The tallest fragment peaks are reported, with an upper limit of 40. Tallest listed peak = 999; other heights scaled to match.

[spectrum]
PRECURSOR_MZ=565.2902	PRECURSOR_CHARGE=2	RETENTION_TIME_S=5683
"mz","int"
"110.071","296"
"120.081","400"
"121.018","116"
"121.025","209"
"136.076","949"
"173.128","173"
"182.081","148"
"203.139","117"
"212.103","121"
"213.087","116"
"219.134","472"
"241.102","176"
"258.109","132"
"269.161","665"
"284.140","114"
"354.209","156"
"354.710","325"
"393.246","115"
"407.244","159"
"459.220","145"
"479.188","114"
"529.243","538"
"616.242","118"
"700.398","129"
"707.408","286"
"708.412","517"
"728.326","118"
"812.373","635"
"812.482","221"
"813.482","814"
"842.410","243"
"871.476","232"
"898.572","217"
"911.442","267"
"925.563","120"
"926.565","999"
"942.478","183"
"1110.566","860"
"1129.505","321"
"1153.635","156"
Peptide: HEYVPWVTV
Posterior probability: 0.95
Elemental formula: C55H76N12O14; Calculated mass: 1128.5604 Da; Explained intensity: 27%; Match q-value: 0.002; Protein match: Gamma-interferon-inducible lysosomal thiol reductase (IFI30, P13284); Location: 202-210; Stretches of unproven order: H1-Y3, P5-W6, T8-V9
Annotation:
m/z 136.076: imm(Y)
m/z 812.373: b6
m/z 529.243: b4
m/z 219.134: y2
m/z 110.071: imm(H)
m/z 911.442: b7
m/z 700.398: y6

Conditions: Source species: Homo sapiens. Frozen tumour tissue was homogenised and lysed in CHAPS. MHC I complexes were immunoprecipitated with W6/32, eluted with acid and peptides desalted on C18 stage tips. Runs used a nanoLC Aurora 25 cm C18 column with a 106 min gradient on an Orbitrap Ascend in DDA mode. Sample conditions: material: primary tumor tissue (large intestine); clinical group: mucinous adenocarcinoma; extract: HLA class I peptides (W6/32 immunoprecipitation). Sample preparation did not include digestion with a protease. Instrument used: Orbitrap Ascend.